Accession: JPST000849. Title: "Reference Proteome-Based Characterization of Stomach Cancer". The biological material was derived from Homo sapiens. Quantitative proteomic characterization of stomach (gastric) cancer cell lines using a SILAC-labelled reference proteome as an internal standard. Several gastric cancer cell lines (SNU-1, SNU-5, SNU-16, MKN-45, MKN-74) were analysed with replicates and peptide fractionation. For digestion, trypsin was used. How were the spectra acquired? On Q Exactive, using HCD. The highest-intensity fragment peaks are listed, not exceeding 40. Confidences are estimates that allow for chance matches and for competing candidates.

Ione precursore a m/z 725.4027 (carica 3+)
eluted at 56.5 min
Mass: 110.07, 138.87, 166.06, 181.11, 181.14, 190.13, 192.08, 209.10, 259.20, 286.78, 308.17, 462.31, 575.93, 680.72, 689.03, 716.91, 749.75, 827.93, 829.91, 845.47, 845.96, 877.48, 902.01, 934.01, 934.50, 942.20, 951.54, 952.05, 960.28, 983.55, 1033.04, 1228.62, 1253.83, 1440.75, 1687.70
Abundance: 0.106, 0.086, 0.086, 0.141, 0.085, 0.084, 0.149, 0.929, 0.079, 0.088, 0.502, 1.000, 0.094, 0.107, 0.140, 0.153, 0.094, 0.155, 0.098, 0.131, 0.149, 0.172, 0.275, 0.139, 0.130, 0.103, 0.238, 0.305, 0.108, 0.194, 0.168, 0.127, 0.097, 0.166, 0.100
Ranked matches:
1) AHVIVM(+15.99)AATNR(+6.02)PNSIDPALR(+6.02) (probable, 90%)
Modified residues: oxidation on M6, a heavy SILAC label on R11 and a heavy SILAC label on R20
Formula: C80[13C]12H156N30O28S
Monoisotopic mass: 2173.1829 Da
Error: +1.6 ppm
Intensity explained: 52%
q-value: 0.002
Source protein: Transitional endoplasmic reticulum ATPase (VCP, P55072)
Protein positions: 339-358
Precursor neutral mass: 2173.186 Da
Order not fixed by the main ion series: A1-H2, M6-D16, P17-L19
Annotation: 110.07 immonium H, 181.11 a2, 181.14 y1, 209.10 b2, 308.17 b3, 462.31 y4, 827.93 y15^2, 845.47 y16-CH4SO^2, 877.48 y16^2, 934.01 y17^2, 983.55 y18^2